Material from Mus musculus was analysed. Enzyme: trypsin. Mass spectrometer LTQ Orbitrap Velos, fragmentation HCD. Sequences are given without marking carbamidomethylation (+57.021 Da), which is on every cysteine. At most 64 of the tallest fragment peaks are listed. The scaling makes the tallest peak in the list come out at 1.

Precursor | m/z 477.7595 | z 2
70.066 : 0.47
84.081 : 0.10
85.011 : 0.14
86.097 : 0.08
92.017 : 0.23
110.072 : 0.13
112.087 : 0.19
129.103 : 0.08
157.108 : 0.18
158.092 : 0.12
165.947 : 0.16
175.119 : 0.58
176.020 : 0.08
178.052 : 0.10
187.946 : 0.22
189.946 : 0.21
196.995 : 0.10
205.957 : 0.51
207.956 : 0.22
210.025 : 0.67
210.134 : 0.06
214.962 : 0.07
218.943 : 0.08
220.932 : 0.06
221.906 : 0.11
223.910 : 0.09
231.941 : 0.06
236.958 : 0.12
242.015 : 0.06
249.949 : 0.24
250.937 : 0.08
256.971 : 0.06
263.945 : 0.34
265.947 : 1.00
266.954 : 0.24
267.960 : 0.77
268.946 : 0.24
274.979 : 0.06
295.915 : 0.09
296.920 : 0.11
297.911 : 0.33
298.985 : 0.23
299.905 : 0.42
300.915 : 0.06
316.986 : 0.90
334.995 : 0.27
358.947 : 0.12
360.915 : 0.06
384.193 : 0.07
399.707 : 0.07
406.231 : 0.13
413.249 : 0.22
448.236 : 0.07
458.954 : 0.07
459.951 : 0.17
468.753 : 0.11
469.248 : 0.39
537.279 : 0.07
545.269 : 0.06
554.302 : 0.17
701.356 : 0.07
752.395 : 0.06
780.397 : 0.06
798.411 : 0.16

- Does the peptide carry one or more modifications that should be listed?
  No modifications to list.

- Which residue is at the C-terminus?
  Arginine, written R.

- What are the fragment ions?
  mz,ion
175.119,y(1)
70.066,Imm-P
469.248,prec-NH3²⁺
112.087,Imm-R-NH3
157.108,y(1)-H2O
554.302,b(6)
798.411,y(8)
158.092,y(1)-NH3
468.753,prec-H2O²⁺
399.707,y(8)²⁺
701.356,y(7)
537.279,b(6)-NH3
545.269,y(5)
780.397,b(8)

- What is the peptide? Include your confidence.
  RPGVSGPER
P(correct): 0.99

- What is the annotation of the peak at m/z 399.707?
  For m/z 399.707, the assignment is y(8)²⁺: the last 8 residues (PGVSGPER), charge 2+.

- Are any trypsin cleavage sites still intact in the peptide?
  Zero missed sites.